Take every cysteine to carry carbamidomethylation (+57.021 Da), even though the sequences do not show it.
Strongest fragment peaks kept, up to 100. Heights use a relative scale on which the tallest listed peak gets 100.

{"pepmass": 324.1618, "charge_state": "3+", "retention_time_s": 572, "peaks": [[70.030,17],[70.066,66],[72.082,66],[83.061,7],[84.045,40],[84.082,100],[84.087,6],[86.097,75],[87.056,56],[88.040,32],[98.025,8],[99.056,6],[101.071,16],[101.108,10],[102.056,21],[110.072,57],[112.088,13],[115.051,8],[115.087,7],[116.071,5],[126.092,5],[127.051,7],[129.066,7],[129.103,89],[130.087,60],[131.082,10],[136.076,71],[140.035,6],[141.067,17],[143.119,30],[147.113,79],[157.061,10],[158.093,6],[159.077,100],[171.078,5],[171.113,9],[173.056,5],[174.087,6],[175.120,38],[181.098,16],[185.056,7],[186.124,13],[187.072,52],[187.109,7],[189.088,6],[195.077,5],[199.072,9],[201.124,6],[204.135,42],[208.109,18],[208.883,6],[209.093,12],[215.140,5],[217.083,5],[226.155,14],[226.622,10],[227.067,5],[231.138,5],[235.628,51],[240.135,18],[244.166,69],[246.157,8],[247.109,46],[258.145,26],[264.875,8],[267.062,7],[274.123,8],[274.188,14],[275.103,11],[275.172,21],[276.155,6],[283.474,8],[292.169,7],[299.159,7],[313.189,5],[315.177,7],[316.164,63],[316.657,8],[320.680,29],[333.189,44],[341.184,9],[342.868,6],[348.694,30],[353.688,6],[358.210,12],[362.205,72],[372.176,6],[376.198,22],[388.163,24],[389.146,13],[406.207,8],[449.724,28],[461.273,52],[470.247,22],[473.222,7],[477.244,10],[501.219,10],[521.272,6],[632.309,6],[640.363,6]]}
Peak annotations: 84.045 Imm-E-H2O; 86.097 Imm-L/I; 87.056 a1; 102.056 Imm-E; 110.072 Imm-H; 112.088 Imm-R-NH3; 158.093 y1-NH3; 174.087 a2; 175.120 y1; 185.056 b2-NH3; 226.622 y4-H2O++; 235.628 y4++; 246.157 y2; 292.169 y5++; 315.177 y3-H2O; 316.164 y3-NH3; 320.680 y6++; 333.189 y3; 376.198 y7-H2O++; 470.247 y4
Peptide call: NSEGLHSAR (0.99)
Calculated mass: 969.4628 Da; Precursor error: +0.8 ppm; Cleavages seen: 6 of 8; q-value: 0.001; Protein match: Cytosolic phospholipase A2 (PLA2G4A, P47712); Organism: Homo sapiens; Observed mass: 969.464 Da

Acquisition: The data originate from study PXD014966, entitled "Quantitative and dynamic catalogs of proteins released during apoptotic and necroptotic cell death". Organism of origin: Homo sapiens. Sample details: time: 7 h; method: label-free. Digestion protease: trypsin. Fragmented by HCD.